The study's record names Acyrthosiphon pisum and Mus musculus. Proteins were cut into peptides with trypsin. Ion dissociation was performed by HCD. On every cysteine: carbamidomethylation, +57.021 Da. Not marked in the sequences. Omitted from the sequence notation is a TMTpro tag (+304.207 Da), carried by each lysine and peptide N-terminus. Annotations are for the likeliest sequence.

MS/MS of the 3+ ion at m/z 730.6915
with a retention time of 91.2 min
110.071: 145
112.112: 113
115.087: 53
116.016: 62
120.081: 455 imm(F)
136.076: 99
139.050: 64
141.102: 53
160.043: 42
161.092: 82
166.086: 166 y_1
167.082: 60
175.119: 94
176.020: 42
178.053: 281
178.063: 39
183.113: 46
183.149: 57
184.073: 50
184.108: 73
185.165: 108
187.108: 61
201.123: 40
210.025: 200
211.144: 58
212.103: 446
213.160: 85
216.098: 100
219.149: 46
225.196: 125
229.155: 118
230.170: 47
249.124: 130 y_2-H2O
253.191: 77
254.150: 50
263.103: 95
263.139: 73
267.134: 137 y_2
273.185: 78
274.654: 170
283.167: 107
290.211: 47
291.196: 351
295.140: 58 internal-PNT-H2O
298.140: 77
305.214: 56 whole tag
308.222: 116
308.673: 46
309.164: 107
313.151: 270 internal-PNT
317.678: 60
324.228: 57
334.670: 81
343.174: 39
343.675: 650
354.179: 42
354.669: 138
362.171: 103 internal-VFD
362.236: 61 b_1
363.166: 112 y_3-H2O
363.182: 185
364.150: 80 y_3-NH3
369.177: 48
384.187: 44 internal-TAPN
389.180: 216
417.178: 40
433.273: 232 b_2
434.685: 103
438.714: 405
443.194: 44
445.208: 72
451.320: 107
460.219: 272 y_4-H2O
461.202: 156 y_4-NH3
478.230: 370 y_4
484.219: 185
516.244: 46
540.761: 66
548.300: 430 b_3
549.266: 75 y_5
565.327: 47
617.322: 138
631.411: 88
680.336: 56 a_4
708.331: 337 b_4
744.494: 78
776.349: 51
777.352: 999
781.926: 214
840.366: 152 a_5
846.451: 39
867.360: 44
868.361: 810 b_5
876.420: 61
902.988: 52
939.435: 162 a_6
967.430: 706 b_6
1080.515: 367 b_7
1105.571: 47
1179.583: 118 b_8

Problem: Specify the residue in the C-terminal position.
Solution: Phenylalanine, F.

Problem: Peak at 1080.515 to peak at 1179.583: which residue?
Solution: Gap of 99.068 observed, consistent with residue mass 99.068 for valine (V).

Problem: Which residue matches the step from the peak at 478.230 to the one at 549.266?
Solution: It works out to 71.036, which fits alanine (A) (residue mass 71.037).

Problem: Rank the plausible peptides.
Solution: GADCCVLVFDVTAPNTF
Reliability: 99%

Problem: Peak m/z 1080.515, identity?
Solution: What appears at m/z 1080.515 is b_7, namely the first 7 residues (GADCCVL), charge 1+.

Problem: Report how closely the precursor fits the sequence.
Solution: Since the calculated m/z is 730.6892, the error works out to +3.1 ppm.